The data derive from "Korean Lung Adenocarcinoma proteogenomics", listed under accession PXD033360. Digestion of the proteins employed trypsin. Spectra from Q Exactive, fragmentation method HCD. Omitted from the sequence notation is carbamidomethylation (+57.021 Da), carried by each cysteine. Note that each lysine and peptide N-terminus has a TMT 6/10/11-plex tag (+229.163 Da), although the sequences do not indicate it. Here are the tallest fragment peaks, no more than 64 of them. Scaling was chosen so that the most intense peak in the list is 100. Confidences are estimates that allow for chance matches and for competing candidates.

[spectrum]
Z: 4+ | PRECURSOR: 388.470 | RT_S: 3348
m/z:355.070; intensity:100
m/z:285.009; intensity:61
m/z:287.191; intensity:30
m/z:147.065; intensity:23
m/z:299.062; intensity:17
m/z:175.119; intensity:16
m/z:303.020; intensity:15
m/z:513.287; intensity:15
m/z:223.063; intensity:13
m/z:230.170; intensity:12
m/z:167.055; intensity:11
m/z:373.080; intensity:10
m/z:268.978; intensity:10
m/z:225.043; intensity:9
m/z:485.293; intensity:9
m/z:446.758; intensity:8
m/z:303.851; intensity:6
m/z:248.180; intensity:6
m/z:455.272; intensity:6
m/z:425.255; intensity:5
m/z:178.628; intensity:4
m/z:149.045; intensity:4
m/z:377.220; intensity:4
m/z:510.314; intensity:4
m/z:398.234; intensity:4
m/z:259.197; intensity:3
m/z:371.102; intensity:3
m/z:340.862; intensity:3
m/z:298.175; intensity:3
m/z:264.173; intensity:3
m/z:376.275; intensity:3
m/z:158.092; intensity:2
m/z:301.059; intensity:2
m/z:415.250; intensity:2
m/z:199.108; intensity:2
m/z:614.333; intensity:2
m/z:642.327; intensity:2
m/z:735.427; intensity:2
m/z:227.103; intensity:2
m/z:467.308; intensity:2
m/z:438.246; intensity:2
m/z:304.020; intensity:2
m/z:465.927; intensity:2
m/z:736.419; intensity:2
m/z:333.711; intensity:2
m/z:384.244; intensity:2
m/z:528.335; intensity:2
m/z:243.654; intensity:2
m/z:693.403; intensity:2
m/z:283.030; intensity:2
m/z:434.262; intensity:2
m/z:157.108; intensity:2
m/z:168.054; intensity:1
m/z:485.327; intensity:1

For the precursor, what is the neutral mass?
Take the m/z, subtract 1.00728, multiply what remains by 4, and you get 1549.851 Da.

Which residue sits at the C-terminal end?
R, that is, arginine.

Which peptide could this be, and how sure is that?
GPEEPERPVRR [near certain]

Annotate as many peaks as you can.
y1-H2O+ = 157.11 | y1-NH3+ = 158.09 | y1+ = 175.12 | tag ion = 230.17 | a1+ = 259.20 | y4++ = 264.17 | b1+ = 287.19 | y7+++ = 303.85 | y5-NH3++ = 333.71 | b2+ = 384.24 | y6-NH3++ = 398.23 | y7-NH3++ = 446.76 | y7++ = 455.27 | a3+ = 485.29 | y4-NH3+ = 510.31 | b3+ = 513.29 | a4+ = 614.33 | b4+ = 642.33 | PERPVR internal = 735.43

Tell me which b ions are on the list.
b1, b2, b3 and b4.